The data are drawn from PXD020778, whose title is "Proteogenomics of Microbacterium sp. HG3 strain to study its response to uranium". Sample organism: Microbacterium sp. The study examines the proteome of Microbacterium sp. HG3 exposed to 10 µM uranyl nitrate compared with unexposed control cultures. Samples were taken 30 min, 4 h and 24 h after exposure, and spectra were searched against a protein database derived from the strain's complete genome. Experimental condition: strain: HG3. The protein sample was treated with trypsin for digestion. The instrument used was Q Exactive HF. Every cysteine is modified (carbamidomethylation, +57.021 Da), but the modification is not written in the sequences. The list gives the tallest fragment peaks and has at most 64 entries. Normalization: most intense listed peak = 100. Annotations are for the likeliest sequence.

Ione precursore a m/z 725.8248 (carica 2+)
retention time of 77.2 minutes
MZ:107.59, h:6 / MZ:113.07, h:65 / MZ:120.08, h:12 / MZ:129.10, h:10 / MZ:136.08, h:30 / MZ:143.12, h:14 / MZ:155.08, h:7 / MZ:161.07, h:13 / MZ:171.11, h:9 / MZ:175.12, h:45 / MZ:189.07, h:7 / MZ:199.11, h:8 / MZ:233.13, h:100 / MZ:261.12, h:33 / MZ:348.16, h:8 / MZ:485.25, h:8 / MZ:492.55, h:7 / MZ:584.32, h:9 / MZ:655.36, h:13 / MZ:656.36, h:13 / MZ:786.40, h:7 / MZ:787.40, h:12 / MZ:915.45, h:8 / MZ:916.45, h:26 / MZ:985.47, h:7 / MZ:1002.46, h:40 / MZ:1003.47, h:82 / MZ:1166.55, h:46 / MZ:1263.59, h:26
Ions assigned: 175.12 y1+ +R, 485.25 y3+ +FY, 584.32 y4+ +V, 655.36 y5+ +A, 786.40 y6+ +M, 915.45 y7+ +E, 1002.46 y8+ +S, 189.07 b2+ +GM, 161.07 a2+, 348.16 int. PYS, 120.08 immonium F, 136.08 immonium Y
Call: GMPYSEMAVFYR
Estimated confidence: 0.90
Mods: none; Calculated monoisotopic mass: 1449.6421 Da; Precursor error: -4.9 ppm; Precursor neutral mass: 1449.635 Da; Order taken from the database: G1-M2, P3-Y4, F10-Y11